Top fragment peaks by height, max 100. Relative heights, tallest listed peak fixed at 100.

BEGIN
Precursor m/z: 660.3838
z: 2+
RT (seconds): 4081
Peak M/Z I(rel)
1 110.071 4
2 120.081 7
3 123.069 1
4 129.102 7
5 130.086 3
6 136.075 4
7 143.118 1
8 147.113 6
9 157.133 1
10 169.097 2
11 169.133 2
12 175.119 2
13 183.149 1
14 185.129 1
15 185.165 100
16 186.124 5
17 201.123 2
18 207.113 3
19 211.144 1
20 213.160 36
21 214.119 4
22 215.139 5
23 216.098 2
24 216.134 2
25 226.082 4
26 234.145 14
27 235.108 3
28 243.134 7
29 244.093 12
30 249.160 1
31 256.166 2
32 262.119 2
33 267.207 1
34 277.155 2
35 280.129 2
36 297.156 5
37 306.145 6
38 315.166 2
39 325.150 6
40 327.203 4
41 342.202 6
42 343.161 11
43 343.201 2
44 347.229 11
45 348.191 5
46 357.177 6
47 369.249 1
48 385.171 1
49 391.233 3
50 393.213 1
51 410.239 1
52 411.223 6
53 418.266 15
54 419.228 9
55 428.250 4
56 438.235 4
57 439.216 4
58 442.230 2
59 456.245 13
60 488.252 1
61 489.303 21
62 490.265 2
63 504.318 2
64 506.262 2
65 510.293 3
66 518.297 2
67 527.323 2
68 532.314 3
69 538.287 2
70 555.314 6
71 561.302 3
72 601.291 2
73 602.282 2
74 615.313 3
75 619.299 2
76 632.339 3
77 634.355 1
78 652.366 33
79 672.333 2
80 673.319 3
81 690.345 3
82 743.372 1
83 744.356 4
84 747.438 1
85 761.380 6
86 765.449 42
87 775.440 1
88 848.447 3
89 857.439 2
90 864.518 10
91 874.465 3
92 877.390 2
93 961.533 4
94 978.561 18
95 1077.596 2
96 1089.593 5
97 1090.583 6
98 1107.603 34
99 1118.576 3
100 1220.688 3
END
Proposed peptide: VIENVLYAALSK, probability 99%
PTMs: none
Calculated monoisotopic mass: 1318.7497 Da
Share of listed intensity explained: 81%
Measured neutral mass: 1318.753 Da
Fragment ions: 147.113 y1 | 234.145 y2 | 347.229 y3 | 418.266 y4 | 489.303 y5 | 652.366 y6 | 765.449 y7 | 864.518 y8 | 978.561 y9 | 1107.603 y10 | 1220.688 y11 | 213.160 b2 | 342.202 b3 | 456.245 b4 | 555.314 b5 | 129.102 y1-H2O | 130.086 y1-NH3 | 216.134 y2-H2O | 634.355 y6-H2O | 747.438 y7-H2O | 961.533 y9-NH3 | 1089.593 y10-H2O | 1090.583 y10-NH3 | 438.235 b4-H2O | 439.216 b4-NH3 | 538.287 b5-NH3 | 185.165 a2 | 428.250 a4 | 157.133 internal-AL-CO | 185.129 internal-AL | 186.124 internal-NV-CO | 201.123 internal-LS | 207.113 internal-YA-CO | 214.119 internal-NV | 215.139 internal-IE-CO | 216.098 internal-EN-CO | 226.082 internal-EN-H2O | 235.108 internal-YA | 243.134 internal-IE | 244.093 internal-EN | 249.160 internal-LY-CO | 256.166 internal-AAL | 277.155 internal-LY | 306.145 internal-YAA | 325.150 internal-ENV-H2O | 327.203 internal-NVL | 343.161 internal-ENV | 348.191 internal-LYA | 357.177 internal-IEN | 419.228 internal-LYAA | 490.265 internal-NVLY | 136.075 imm Y

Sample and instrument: Peptides were produced with trypsin as the protease. The instrument in this experiment was Orbitrap Exploris 480; ions were fragmented by HCD.